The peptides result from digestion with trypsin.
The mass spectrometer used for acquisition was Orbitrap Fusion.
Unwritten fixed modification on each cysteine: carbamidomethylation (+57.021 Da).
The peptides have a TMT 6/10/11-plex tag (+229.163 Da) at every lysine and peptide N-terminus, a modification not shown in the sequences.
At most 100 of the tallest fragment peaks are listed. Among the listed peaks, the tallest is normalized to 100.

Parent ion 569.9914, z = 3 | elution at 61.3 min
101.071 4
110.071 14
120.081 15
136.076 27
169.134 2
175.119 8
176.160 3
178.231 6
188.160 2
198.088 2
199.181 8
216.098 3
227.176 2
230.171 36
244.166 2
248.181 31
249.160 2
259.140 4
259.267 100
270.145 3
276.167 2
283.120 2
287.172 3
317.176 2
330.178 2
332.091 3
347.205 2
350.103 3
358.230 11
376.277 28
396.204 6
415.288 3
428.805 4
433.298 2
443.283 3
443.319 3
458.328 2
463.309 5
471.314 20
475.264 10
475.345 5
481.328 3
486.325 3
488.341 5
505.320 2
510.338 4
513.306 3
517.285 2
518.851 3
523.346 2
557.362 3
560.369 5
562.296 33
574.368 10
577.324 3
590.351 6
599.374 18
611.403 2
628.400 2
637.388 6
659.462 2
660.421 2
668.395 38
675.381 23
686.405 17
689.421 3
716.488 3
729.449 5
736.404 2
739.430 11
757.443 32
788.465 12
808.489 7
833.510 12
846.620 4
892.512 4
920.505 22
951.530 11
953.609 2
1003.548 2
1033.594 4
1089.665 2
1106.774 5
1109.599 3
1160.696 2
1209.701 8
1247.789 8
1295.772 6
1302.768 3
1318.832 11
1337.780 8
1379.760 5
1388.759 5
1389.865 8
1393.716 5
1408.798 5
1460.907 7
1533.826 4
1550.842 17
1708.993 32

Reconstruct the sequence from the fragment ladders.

The precursor appears at m/z 569.9914 with charge 3+; its neutral mass is 1706.952 Da.

y series, C-terminal end first, starting from the mass of water plus a proton (19.018):
y1 175.119: +156.101 = R
y2 276.167: +101.048 = T
y3 347.205: +71.038 = A
y4 475.264: +128.059 = Q
y5 562.296: +87.032 = S
y6 675.381: +113.085 = L/I
y7 788.465: +113.084 = L/I
y8 951.530: +163.065 = Y
y10 1109.599: +158.069 = a gap that fits A + S, or G + T (order open)
From the last y ion to the whole peptide (MH+): 598.36 = a stretch that the mass alone does not identify

b ions, from the N-terminus, starting at a proton (1.007):
b? 358.230: +357.223 = a gap that fits Q, or A + G, after taking off the terminal +229.16 (order open)
b? 471.314: +113.084 = L/I
b? 599.374: +128.060 = Q
b? 686.405: +87.031 = S
b? 757.443: +71.038 = A
b? 920.505: +163.062 = Y
b? 1033.594: +113.089 = L/I

These steps get as far as <357.223>LQSAYLLSQATR, leaving the gaps open. L is written for L/I.

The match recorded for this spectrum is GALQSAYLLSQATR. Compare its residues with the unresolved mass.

357.223 = (+229.16)-GA (calculated 357.222)
Whole peptide: calculated 1706.952 Da, measured 1706.952.

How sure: 99%
Interpreted peaks:
| m/z | ion |
|---|---|
| 175.119 | y1+ |
| 276.167 | y2+ |
| 347.205 | y3+ |
| 475.264 | y4+ |
| 562.296 | y5+ |
| 675.381 | y6+ |
| 788.465 | y7+ |
| 951.530 | y8+ |
| 1109.599 | y10+ |
| 358.230 | b2+ |
| 471.314 | b3+ |
| 599.374 | b4+ |
| 686.405 | b5+ |
| 757.443 | b6+ |
| 920.505 | b7+ |
| 1033.594 | b8+ |
| 259.140 | y2-NH3+ |
| 330.178 | y3-NH3+ |
| 668.395 | b5-H2O+ |
| 739.430 | b6-H2O+ |
| 443.319 | a3+ |
| 729.449 | a6+ |
| 892.512 | a7+ |
| 101.071 | imm(Q) |
| 136.076 | imm(Y) |
| 230.171 | intact tag |